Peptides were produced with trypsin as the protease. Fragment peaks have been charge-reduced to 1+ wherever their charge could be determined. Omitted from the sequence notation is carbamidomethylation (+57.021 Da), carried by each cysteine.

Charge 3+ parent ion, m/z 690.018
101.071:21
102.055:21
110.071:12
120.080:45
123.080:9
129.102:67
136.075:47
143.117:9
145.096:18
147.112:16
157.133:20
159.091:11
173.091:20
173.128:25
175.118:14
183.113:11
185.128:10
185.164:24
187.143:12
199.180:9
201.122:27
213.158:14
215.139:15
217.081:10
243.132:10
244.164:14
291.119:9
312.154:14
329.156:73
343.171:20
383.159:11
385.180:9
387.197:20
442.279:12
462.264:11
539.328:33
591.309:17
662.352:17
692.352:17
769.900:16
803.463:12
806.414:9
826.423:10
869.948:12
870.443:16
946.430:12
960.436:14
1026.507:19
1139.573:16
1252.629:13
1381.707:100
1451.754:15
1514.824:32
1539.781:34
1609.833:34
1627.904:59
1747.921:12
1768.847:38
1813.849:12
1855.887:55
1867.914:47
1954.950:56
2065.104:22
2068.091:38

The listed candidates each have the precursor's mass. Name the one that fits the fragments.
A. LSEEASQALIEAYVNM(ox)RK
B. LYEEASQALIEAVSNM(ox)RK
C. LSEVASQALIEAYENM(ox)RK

A fits best. b and y ions matched: 12 for A, 2 for B and 5 for C.

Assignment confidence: secure, 99%
Fragment assignments: 101.071 imm Q, 102.055 imm E, 129.102 y1-H2O, 136.075 imm Y, 147.112 y1, 173.128 a2, 183.113 b2-H2O, 201.122 b2, 312.154 b3-H2O, 662.352 y11 2+, 769.900 y13 2+, 826.423 y6, 869.948 y15 2+, 870.443 y15 2+ M+1, 1026.507 y8, 1139.573 y9, 1451.754 y12, 1609.833 y14, 1867.914 y16, 1954.950 y17